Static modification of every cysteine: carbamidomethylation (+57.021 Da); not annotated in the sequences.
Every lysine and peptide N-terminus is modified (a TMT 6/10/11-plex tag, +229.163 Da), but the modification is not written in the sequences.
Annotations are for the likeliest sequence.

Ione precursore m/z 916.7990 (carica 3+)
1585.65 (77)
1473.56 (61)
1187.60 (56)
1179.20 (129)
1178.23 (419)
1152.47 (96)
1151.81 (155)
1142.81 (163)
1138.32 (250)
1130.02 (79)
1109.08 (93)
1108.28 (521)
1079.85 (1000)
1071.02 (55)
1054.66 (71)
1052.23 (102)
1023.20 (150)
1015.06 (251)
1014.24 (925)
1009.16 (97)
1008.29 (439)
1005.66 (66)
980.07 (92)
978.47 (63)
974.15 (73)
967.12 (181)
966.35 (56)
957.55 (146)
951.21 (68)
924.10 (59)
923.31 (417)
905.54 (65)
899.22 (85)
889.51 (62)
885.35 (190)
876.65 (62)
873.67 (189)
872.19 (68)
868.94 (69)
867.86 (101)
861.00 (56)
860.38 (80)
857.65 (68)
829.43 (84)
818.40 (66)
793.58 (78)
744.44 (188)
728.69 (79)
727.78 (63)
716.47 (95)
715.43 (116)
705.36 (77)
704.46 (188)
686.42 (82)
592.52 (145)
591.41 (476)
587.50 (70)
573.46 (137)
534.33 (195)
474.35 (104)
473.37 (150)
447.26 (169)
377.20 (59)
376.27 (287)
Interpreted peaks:
376.27 → y(1) +K
447.26 → y(2) +A
534.33 → y(3) +S
591.41 → y(4) +G
704.46 → y(5) +L
744.44 → b(4)
978.47 → b(6) +SF
1585.65 → b(11)
793.58 → b(11)^2
857.65 → b(12)^2 +Q
923.31 → b(13)^2 +M
966.35 → b(14)^2 +S
1023.20 → b(15)^2 +I
1079.85 → b(16)^2 +L
1108.28 → b(17)^2 +G
1151.81 → b(18)^2 +S
686.42 → y(5)-H2O
727.78 → b(10)-H2O^2
957.55 → b(14)-H2O^2
1014.24 → b(15)-H2O^2
1142.81 → b(18)-H2O^2
1178.23 → b(19)-H2O^2
377.20 → y(1) M+1
592.52 → y(4) M+1
705.36 → y(5) M+1
Hits:
* DNWVSFMDTM(ox)LQMSILGSAK, probability 40%
* DNWVSFM(ox)DTMLQMSILGSAK, probability 35%
* DNWVSFMDTMLQM(ox)SILGSAK, probability 20%
The site of the modification is ambiguous.
Source protein: Fatty acid synthase (FASN, P49327) | Position in protein: 1024-1043

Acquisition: Taxonomy: Homo sapiens. The sample: fraction: 5. Enzymatic digestion was performed using trypsin. Instrument: Orbitrap Fusion Lumos; fragmentation: CID. Expect fragment mass errors of up to 0.5 m/z.